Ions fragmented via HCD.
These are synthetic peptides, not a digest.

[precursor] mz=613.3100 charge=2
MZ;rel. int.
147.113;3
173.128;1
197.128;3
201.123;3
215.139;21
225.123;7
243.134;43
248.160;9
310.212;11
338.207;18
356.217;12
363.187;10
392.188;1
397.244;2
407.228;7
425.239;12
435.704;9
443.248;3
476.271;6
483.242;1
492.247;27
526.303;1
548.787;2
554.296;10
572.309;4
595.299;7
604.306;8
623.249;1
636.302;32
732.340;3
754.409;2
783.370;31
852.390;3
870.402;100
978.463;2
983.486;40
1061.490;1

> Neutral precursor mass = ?
Result 1224.605 Da; calc: (m/z − 1.00728) × 2.

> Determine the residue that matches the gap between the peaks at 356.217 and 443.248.
Peak-to-peak difference 87.031; matches serine (S), residue mass 87.032.

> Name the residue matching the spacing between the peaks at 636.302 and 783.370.
Gap: 147.068 | Match: phenylalanine (F) | Residue mass: 147.068

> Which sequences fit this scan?
ELISFC(cam)LDTK, 99%

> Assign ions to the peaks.
y1 (147.113) | y2 (248.160) | y3 (363.187) | y4 (476.271) | y5 (636.302) | y6 (783.370) | y6++ (392.188) | y7 (870.402) | y7++ (435.704) | y8 (983.486) | y8++ (492.247) | y9++ (548.787) | b2 (243.134) | b3 (356.217) | b4 (443.248) | b8 (978.463) | y7-H2O (852.390) | y8-H2O++ (483.242) | b2-H2O (225.123) | b3-H2O (338.207) | b4-H2O (425.239) | b5-H2O (572.309) | b6-H2O (732.340) | b9-H2O (1061.490) | a2 (215.139) | parent-H2O++ (604.306) | IS-CO internal (173.128) | IS internal (201.123)

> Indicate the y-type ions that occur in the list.
y1, y2, y3, y4, y5, y6, y7, y8 and y9.